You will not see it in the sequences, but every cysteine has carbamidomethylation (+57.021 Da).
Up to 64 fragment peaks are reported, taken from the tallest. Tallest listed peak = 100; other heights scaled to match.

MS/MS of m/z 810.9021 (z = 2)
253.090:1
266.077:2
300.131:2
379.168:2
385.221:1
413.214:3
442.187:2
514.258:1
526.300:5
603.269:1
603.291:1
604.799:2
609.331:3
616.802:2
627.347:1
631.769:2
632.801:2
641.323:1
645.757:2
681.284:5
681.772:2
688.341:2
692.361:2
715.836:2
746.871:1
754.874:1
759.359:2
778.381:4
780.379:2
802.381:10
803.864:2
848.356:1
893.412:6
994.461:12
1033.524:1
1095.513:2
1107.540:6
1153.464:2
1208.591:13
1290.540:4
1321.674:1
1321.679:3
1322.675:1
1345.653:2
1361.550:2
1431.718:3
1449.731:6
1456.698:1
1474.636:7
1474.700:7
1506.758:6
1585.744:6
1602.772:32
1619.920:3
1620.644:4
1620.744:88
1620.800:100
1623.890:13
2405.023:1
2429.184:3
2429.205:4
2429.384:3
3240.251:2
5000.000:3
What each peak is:
526.300  y4
641.323  y5
778.381  y6
893.412  y7
994.461  y8
1107.540  y9
1208.591  y10
604.799  y10++
1321.674  y11
1449.731  y12
1506.758  y13
300.131  b3
413.214  b4
514.258  b5
627.347  b6
1095.513  b10
1345.653  b12
1474.700  b13
1431.718  y12-H2O
609.331  b6-H2O
1456.698  b13-H2O
385.221  a4
802.381  p-NH3++
1620.800  p
1322.675  y11 isotope
Proposed peptides:
  NGQITITDHDHIEK | 99%
Theoretical neutral mass: 1619.7903 Da
Mass error: -0.4 ppm
Share of listed intensity explained: 48%
Backbone bonds with an ion: 12 of 13
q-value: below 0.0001
Measured neutral mass: 1619.790 Da
Order not shown by the fragments: H11-I12

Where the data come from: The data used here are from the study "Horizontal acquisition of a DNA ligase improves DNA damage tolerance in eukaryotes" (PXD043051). Taxonomy: Adineta vaga. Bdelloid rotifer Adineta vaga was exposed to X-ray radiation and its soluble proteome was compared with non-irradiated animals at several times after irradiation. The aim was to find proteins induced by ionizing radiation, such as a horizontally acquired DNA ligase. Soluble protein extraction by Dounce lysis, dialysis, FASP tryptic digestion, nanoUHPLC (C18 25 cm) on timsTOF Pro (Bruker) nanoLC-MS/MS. Sample conditions: material: whole animal soluble protein extract. The proteins underwent trypsin digestion. Mass spectrometer: timsTOF Pro.